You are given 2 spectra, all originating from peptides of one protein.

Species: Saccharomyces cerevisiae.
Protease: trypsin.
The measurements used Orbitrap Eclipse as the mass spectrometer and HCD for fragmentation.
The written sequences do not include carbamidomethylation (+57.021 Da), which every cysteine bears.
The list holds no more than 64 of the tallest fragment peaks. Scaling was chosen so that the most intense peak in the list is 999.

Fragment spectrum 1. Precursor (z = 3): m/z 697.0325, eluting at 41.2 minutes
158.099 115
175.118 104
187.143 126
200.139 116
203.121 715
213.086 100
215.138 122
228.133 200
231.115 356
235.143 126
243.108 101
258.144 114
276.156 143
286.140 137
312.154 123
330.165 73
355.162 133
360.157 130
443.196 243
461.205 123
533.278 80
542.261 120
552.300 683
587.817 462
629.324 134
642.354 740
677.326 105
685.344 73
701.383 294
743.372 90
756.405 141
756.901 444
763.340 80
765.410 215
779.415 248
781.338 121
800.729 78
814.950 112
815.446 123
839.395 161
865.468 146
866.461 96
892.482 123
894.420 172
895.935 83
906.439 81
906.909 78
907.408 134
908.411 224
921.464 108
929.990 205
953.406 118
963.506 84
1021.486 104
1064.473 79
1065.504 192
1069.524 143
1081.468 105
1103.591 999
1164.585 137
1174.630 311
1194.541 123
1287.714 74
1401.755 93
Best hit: MVETVQNLAPNLHPEQIR
Confidence: near certain, 99%
Fragment assignments: {"175.118": "y1", "642.354": "y5", "779.415": "y6", "1103.591": "y9", "552.300": "y9++", "1174.630": "y10", "587.817": "y10++", "1287.714": "y11", "1401.755": "y12", "701.383": "y12++", "765.410": "y13++", "814.950": "y14++", "865.468": "y15++", "929.990": "y16++", "231.115": "b2", "360.157": "b3", "461.205": "b4", "756.405": "y13-H2O++", "756.901": "y13-NH3++", "443.196": "b4-H2O", "542.261": "b5-H2O", "203.121": "a2", "200.139": "int VQ-CO", "228.133": "int VQ", "243.108": "int QN", "312.154": "int VET-H2O", "330.165": "int VET", "355.162": "int PEQ", "815.446": "y14++ isotope"}

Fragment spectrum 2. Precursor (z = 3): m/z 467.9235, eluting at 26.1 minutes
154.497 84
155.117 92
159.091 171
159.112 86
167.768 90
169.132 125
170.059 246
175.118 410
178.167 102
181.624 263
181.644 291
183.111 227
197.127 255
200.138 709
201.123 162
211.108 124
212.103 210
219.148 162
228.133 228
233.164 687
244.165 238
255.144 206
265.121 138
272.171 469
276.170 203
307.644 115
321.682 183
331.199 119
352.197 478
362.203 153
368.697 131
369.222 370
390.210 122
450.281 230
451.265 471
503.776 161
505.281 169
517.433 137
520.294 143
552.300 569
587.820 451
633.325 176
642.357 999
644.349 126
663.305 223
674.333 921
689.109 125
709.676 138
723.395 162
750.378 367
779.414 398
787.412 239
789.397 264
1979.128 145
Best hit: NLAPNLHPEQIR
Confidence: near certain, 99%
Fragment assignments: {"175.118": "y1", "642.357": "y5", "321.682": "y5++", "779.414": "y6", "390.210": "y6++", "503.776": "y8++", "552.300": "y9++", "587.820": "y10++", "228.133": "b2", "211.108": "b2-NH3", "200.138": "a2"}

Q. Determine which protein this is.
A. Coupling of ubiquitin conjugation to ER degradation protein 1 (CUE1, P38428).

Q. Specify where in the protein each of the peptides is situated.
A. MVETVQNLAPNLHPEQIR (69-86), NLAPNLHPEQIR (75-86).

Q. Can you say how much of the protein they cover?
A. 18 of 203 residues covered (9%).